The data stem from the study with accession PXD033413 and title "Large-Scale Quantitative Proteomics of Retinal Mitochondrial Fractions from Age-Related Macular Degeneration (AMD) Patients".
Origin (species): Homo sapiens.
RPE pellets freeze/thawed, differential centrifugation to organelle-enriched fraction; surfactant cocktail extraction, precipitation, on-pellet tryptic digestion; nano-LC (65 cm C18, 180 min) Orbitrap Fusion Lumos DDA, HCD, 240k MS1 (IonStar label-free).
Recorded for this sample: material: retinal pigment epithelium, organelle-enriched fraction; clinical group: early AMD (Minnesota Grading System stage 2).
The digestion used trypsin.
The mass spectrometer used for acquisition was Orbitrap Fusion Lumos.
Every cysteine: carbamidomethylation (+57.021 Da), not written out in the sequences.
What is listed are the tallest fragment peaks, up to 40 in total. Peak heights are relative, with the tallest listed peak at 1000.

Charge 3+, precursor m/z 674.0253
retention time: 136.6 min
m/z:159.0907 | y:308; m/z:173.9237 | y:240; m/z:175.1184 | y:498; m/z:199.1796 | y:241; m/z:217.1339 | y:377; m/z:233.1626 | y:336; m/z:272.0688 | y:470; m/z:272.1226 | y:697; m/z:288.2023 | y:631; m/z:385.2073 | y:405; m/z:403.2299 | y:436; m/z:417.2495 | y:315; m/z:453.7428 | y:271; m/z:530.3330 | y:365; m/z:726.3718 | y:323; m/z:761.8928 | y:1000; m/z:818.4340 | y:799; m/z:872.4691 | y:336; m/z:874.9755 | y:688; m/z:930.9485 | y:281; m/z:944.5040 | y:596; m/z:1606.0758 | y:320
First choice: AAELIANSLATAGDGLIELR and a sodium ion in place of a proton (+21.982 Da), position not fixed by the fragments (0.40)
Assigned peaks:
m/z:159.0907 | y:308 | ion:none; m/z:173.9237 | y:240 | ion:none; m/z:175.1184 | y:498 | ion:y1; m/z:199.1796 | y:241 | ion:none; m/z:217.1339 | y:377 | ion:none; m/z:233.1626 | y:336 | ion:none; m/z:272.0688 | y:470 | ion:none; m/z:272.1226 | y:697 | ion:b3; m/z:288.2023 | y:631 | ion:y2; m/z:385.2073 | y:405 | ion:b4; m/z:403.2299 | y:436 | ion:none; m/z:417.2495 | y:315 | ion:none; m/z:453.7428 | y:271 | ion:none; m/z:530.3330 | y:365 | ion:y4; m/z:726.3718 | y:323 | ion:y14++; m/z:761.8928 | y:1000 | ion:y15++; m/z:818.4340 | y:799 | ion:y16++; m/z:872.4691 | y:336 | ion:none; m/z:874.9755 | y:688 | ion:y17++; m/z:930.9485 | y:281 | ion:none; m/z:944.5040 | y:596 | ion:none; m/z:1606.0758 | y:320 | ion:none